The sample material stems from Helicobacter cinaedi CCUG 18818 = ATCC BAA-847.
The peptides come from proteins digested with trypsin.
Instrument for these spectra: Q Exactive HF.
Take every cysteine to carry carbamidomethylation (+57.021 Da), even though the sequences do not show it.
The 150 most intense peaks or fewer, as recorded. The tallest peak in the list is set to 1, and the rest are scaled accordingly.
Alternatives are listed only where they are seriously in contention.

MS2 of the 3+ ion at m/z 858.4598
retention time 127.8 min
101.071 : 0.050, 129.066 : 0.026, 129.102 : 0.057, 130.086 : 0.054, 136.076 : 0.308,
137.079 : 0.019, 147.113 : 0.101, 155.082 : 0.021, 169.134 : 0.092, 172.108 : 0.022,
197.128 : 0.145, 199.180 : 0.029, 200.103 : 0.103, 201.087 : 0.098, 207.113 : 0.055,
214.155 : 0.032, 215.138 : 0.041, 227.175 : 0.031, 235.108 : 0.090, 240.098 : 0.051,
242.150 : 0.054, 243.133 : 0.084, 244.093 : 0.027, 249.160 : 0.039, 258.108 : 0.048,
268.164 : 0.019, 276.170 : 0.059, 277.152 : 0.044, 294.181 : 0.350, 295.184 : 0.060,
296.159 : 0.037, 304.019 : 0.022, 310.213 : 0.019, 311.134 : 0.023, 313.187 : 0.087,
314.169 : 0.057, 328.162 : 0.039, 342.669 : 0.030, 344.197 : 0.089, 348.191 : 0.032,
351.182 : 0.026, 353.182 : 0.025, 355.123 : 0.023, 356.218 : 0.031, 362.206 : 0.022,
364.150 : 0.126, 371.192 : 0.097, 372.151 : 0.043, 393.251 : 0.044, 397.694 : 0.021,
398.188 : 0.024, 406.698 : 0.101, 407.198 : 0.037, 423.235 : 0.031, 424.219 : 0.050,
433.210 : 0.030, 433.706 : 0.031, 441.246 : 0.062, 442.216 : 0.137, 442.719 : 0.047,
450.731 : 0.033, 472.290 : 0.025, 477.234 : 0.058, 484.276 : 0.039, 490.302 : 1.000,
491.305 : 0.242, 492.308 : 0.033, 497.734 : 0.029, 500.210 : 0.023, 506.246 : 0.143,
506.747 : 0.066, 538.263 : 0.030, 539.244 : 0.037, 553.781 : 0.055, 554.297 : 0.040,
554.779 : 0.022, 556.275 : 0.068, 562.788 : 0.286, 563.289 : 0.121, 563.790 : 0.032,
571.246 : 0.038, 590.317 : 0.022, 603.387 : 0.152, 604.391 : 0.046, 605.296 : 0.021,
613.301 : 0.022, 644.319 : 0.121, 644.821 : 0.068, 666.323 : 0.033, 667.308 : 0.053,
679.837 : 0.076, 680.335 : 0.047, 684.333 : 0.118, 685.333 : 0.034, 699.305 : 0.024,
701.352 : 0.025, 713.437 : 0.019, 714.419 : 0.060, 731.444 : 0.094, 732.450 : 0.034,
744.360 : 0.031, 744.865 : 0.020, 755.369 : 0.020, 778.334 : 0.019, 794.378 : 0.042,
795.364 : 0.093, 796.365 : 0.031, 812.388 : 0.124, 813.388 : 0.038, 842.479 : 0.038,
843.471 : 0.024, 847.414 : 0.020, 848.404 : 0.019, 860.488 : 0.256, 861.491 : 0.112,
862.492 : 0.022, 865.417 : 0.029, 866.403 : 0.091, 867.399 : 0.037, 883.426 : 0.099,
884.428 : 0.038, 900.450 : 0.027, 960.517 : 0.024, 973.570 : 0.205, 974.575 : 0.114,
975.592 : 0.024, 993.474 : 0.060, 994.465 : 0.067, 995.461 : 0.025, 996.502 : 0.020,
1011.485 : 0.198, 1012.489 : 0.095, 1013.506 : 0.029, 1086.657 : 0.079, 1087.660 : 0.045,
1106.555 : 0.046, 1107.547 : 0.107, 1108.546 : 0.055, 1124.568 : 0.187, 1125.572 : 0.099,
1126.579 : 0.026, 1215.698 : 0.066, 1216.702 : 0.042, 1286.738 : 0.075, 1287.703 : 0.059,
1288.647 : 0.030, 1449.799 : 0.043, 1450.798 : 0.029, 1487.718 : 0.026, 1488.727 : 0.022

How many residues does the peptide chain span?
22 amino acid residues.

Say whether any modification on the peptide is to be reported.
Modifications to report: none.

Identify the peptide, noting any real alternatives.
QALQDQQAQLYAELLEQLPVFK - very high, 99%

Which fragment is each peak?
101.07 -> a1 | 129.10 -> y1-18 | 130.09 -> y1-17 | 136.08 -> imm Y | 137.08 -> imm Y 13C | 147.11 -> y1 | 172.11 -> a2 | 197.13 -> y3^2+ | 199.18 -> internal-LL-28 | 200.10 -> b2 | 201.09 -> internal-AE | 207.11 -> internal-YA-28 | 214.16 -> internal-LQ-28 | 215.14 -> internal-EL-28 | 227.18 -> internal-LL | 235.11 -> internal-YA | 240.10 -> internal-EQ-18 | 242.15 -> internal-LQ | 243.13 -> internal-EL | 244.09 -> internal-QD | 258.11 -> internal-EQ | 276.17 -> y2-18 | 277.15 -> y2-17 | 294.18 -> y2 | 295.18 -> y2 13C | 296.16 -> b3-17 | 310.21 -> internal-LPV | 313.19 -> b3 | 314.17 -> internal-AEL | 328.16 -> internal-QQA | 344.20 -> internal-PVF | 348.19 -> internal-LYA | 353.18 -> internal-LEQ-18 | 356.22 -> internal-ELL | 364.15 -> internal-YAE | 371.19 -> internal-LEQ | 372.15 -> internal-QDQ | 393.25 -> y3 | 423.24 -> b4-18 | 424.22 -> b4-17 | 441.25 -> b4 | 472.29 -> y4-18 | 477.23 -> internal-LYAE | 484.28 -> internal-LLEQ | 490.30 -> y4 | 491.31 -> y4 13C | 492.31 -> y4 13C2 | 500.21 -> internal-QDQQ | 538.26 -> b5-18 | 539.24 -> b5-17 | 556.28 -> b5 | 603.39 -> y5 | 604.39 -> y5 13C | 666.32 -> b6-18 | 667.31 -> b6-17 | 684.33 -> b6 | 685.33 -> b6 13C | 714.42 -> y6-17 | 731.44 -> y6 | 732.45 -> y6 13C | 794.38 -> b7-18 | 795.36 -> b7-17 | 796.37 -> b7-17 13C | 812.39 -> b7 | 813.39 -> b7 13C | 842.48 -> y7-18 | 860.49 -> y7 | 861.49 -> y7 13C | 862.49 -> y7 13C2 | 865.42 -> b8-18 | 866.40 -> b8-17 | 867.40 -> b8-17 13C | 883.43 -> b8 | 884.43 -> b8 13C | 973.57 -> y8 | 974.58 -> y8 13C | 993.47 -> b9-18 | 994.47 -> b9-17 | 995.46 -> b9-17 13C | 1011.49 -> b9 | 1012.49 -> b9 13C | 1086.66 -> y9 | 1087.66 -> y9 13C | 1106.56 -> b10-18 | 1107.55 -> b10-17 | 1108.55 -> b10-17 13C | 1124.57 -> b10 | 1125.57 -> b10 13C | 1126.58 -> b10 13C2 | 1215.70 -> y10 | 1216.70 -> y10 13C | 1286.74 -> y11 | 1449.80 -> y12 | 1450.80 -> y12 13C | 1487.72 -> b13 | 1488.73 -> b13 13C

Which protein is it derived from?
ATP synthase subunit b (atpF, A0AAI8MP85), residues 110 to 131.

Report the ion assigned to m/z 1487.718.
m/z 1487.718 = b13; the first 13 residues (QALQDQQAQLYAE), charge 1+.

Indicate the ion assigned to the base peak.
That peak, m/z 490.302, is y4: the last 4 residues (PVFK), charge 1+.